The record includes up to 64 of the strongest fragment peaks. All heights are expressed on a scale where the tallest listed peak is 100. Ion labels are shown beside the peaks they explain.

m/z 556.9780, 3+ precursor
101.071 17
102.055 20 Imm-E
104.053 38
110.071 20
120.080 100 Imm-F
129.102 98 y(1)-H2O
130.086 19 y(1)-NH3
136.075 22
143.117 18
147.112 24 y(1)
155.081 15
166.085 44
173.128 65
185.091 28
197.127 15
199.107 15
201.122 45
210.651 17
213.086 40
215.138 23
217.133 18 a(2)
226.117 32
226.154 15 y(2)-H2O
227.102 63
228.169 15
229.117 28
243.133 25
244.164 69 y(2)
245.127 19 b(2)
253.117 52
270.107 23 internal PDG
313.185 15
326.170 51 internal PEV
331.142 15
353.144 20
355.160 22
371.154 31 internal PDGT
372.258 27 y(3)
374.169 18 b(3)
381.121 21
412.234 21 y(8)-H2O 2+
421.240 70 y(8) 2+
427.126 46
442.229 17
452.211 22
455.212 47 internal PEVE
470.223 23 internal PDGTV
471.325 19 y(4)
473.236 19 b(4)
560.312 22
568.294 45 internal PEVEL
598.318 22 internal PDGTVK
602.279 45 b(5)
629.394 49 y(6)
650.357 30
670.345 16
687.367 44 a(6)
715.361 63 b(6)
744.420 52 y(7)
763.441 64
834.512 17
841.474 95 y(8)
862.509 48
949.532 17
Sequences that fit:
#1 FPEVELLPDGTVKPK	0.99
Elemental formula: C78H125N17O23; Share of listed intensity explained: 53%; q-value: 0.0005; From protein: guanylate kinase (LOC116288068, A0A6P8H575); Position in protein: 656-670; Cleavage: one end was not made by the enzyme; Stretches of unproven order: F1-P2, G10-T11

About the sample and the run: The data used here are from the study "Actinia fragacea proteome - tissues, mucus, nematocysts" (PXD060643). The sample under study is from Actinia fragacea. Experimental condition: extract: SDT buffer protein extract, trypsin digest. Peptides were produced with trypsin as the protease. The measurements used Q Exactive HF as the mass spectrometer and HCD for fragmentation.